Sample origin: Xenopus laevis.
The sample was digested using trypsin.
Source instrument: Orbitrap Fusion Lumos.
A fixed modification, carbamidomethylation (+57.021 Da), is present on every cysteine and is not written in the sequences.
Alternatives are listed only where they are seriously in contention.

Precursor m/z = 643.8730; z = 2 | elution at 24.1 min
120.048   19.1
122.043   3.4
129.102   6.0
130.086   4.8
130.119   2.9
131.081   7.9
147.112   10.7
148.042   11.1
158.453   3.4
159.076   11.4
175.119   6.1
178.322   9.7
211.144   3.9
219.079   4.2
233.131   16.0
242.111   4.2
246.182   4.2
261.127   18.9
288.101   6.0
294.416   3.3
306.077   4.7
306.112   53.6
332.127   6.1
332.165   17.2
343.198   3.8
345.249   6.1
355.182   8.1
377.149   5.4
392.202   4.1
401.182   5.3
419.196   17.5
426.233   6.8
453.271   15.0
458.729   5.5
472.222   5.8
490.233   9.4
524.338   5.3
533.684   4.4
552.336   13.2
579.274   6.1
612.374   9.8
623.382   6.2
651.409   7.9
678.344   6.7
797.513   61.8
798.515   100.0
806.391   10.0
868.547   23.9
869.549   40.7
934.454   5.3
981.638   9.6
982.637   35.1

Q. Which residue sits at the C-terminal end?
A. Lysine, i.e. K.

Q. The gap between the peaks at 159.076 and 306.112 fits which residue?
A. Between the peaks lies a gap of 147.036, matching methionine (M) with oxidation, for which the residue mass is 147.035.

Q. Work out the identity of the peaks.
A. 797.513 (y7) | 306.112 (b3) | 868.547 (y8) | 419.196 (b4) | 332.165 (int. AM(ox)L) | 453.271 (int. PLLE) | 552.336 (int. PLLEV) | 159.076 (b2) | 147.112 (y1) | 981.638 (y9) | 490.233 (b5) | 651.409 (int. PLLEVV) | 131.081 (a2) | 426.233 (b5-CH4SO) | 345.249 (y3) | 288.101 (b3-H2O) | 129.102 (y1-H2O) | 472.222 (b5-H2O) | 401.182 (b4-H2O) | 130.086 (y1-NH3) | 242.111 (b3-CH4SO) | 246.182 (y2)

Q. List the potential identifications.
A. SAM(ox)LAPLLEVVK
Match confidence: 0.99

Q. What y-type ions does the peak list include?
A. y1, y2, y3, y7, y8 and y9.

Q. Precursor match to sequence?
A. theoretical_mz=643.8731; error=-0.1 ppm.

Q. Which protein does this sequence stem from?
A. Bifunctional 3'-5' exonuclease/ATP-dependent helicase WRN (wrn, O93530), residues 1157 to 1168 (other genes whose proteins hold it: 2).

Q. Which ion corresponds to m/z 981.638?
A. m/z 981.638: y9, the last 9 residues (LAPLLEVVK), charge 1+.